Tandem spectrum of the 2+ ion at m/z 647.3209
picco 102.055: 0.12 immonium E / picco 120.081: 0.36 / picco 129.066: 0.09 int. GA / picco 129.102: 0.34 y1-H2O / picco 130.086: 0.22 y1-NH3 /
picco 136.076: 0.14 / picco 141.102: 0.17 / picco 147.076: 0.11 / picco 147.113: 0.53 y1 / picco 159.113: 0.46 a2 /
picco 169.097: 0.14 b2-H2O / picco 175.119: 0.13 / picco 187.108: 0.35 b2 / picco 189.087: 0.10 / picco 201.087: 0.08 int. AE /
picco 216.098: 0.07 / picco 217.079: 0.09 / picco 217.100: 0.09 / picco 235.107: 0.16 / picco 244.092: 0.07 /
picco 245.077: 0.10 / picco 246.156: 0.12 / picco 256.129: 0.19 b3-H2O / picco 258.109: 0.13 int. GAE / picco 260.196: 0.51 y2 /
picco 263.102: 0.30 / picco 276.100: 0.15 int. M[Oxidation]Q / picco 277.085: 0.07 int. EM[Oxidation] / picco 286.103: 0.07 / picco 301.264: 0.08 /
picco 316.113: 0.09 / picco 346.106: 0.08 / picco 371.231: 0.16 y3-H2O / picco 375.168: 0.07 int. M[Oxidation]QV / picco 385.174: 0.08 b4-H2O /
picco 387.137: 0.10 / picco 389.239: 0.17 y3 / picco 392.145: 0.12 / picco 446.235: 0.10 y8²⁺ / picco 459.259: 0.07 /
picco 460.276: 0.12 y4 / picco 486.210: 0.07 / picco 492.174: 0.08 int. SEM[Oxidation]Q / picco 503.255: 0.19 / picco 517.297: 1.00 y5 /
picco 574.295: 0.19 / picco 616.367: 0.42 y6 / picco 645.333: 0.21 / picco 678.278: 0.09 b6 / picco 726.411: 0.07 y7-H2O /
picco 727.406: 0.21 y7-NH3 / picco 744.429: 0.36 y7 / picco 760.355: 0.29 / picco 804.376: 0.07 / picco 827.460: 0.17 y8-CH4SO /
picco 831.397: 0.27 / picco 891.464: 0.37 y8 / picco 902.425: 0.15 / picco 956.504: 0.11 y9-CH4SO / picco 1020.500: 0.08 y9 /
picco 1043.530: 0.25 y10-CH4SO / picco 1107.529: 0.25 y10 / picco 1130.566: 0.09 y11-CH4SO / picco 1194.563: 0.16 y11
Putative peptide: VSSEM[Oxidation]QVGAEIK
Probability: 99%
Molecular formula: C53H92N14O21S
Theoretical neutral mass: 1292.6282 Da
Backbone bonds with an ion: 11 of 11
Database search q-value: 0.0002
Residues whose order the peaks leave open: none

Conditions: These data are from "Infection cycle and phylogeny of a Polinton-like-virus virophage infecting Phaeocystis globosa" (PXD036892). Recorded for this sample: method: Q Exactive HF. Protein digestion was performed with trypsin. Peptides were fragmented with HCD.